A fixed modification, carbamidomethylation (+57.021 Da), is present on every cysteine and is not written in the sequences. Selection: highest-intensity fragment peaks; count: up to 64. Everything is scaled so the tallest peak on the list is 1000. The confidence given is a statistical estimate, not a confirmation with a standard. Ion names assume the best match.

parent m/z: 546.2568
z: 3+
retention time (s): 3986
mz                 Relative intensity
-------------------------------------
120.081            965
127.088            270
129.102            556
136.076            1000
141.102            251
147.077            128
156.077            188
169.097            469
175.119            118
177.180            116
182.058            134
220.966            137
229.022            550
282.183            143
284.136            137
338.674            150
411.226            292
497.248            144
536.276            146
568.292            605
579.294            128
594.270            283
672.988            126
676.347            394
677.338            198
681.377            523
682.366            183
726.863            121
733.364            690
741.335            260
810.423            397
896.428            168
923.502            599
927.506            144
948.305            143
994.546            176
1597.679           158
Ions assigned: y_5 579.294 | y_6 676.347 | y_6^2+ 338.674 | y_7 733.364 | y_8 896.428 | b_5 594.270 | b_6 741.335 | imm F 120.081 | imm Y 136.076
Leading candidate: KFASCFYGPFRDAA
Posterior probability: 90%
Could also be: -
Formula: C76H105N19O20S; Precursor error: -1.1 ppm; Matched intensity: 36%; Cleavages seen: 5 of 13; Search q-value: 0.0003; Source protein: Delta-aminolevulinic acid dehydratase (ALAD, P13716); Location: 199-212; Organism: Homo sapiens; Measured neutral mass: 1635.749 Da

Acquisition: This one is from Homo sapiens. Experimental condition: material: frontal cortex; clinical group: Alzheimer's disease. The peptides come from proteins digested with Lys-N. Run on Orbitrap Eclipse, fragmented with HCD.